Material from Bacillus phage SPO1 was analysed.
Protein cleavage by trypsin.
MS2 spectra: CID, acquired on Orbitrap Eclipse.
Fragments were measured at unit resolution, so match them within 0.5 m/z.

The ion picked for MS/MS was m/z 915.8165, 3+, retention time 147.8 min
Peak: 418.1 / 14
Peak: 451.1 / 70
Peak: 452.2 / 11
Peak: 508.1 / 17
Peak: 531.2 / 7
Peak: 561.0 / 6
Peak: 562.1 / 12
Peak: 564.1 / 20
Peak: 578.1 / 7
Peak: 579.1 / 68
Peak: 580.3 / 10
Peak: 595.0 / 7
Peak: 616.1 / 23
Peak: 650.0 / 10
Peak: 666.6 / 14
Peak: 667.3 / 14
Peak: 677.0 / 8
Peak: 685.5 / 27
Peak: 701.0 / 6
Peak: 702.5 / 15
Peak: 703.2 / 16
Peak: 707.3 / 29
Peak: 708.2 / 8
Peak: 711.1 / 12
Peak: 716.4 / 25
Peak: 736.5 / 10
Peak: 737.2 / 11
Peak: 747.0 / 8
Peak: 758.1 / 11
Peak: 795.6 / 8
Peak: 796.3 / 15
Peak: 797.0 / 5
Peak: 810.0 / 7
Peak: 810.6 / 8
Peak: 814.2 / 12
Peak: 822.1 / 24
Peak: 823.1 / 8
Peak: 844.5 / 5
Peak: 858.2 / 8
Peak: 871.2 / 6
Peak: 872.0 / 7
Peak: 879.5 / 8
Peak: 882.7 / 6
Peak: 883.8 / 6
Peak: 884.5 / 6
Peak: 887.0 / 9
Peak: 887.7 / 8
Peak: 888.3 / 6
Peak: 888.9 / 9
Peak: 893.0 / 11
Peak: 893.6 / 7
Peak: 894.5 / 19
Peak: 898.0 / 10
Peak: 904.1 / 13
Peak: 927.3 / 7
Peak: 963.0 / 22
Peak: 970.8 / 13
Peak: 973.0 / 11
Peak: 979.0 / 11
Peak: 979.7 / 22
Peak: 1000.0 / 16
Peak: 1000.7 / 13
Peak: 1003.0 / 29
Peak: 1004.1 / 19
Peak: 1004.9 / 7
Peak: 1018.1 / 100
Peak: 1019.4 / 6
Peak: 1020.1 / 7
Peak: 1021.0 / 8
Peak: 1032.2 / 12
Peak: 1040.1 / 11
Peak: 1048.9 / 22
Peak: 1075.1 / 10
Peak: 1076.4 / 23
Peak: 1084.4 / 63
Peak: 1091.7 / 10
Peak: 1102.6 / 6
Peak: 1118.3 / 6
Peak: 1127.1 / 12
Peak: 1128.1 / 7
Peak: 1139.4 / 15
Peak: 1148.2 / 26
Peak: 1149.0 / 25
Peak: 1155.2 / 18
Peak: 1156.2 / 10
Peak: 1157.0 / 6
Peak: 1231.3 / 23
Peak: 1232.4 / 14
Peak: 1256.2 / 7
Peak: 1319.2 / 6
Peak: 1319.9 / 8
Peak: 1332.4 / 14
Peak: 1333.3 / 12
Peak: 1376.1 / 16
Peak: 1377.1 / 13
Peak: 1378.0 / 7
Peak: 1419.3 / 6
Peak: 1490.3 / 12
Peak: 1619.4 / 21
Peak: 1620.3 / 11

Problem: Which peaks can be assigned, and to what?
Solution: y1 (451.1) | y1 isotope (452.2) | b10++ (667.3) | b11++ (703.2) | y9++ (707.3) | y4 or b12++ (796.3) | y12-H2O++ (879.5) | y12++ (888.9) | b18++ (1148.2)

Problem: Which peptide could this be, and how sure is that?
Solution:
#1 [TMTpro]-LGHSGTIAYEAWPVYDETK[TMTpro] - fairly confident

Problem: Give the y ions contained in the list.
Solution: y1, y9 and y12.

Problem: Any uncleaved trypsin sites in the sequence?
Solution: None present.

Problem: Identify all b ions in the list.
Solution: b10, b11 and b18.